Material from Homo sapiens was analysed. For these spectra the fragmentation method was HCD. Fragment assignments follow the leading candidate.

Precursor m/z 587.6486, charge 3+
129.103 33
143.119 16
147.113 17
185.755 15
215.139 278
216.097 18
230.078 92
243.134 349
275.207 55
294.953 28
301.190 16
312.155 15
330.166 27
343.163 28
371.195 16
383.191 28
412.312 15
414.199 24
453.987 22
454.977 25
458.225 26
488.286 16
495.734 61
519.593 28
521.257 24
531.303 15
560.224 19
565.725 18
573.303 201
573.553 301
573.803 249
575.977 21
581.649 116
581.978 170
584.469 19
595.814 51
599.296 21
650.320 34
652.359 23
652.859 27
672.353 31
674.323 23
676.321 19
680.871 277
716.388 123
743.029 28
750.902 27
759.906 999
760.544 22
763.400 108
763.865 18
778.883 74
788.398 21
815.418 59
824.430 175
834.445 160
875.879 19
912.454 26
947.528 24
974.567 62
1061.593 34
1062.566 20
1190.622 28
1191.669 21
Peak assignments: y1 +K 147.113; y2 +K 275.207; y10 1061.593; y10++ 531.303; y11 +E 1190.622; y11++ 595.814; y12++ +I 652.359; y13++ +G 680.871; y14++ +A 716.388; y15++ +S 759.906; y16++ +E 824.430; b2 +LE 243.134; b3 +S 330.166; b5 +AG 458.225; y1-H2O 129.103; y13-NH3++ 672.353; y15-H2O++ 750.902; y16-H2O++ 815.418; b3-H2O 312.155; b4-H2O 383.191; a2 215.139; prec-H2O+++ 581.649; prec-NH3+++ 581.978; internal SAG 216.097; internal AGIE 371.195; y12++ isotope 652.859
Rank 1: LESAGIESPTSSVLDKK, 99%
Chemical formula: C75H129N19O29; Monoisotopic mass: 1759.9204 Da; Backbone bonds with an ion: 9 of 16; From protein: Volume-regulated anion channel subunit LRRC8B (LRRC8B, Q6P9F7); Protein positions: 213-229; Observed mass: 1759.924 Da; Stretches of unproven order: S8-D15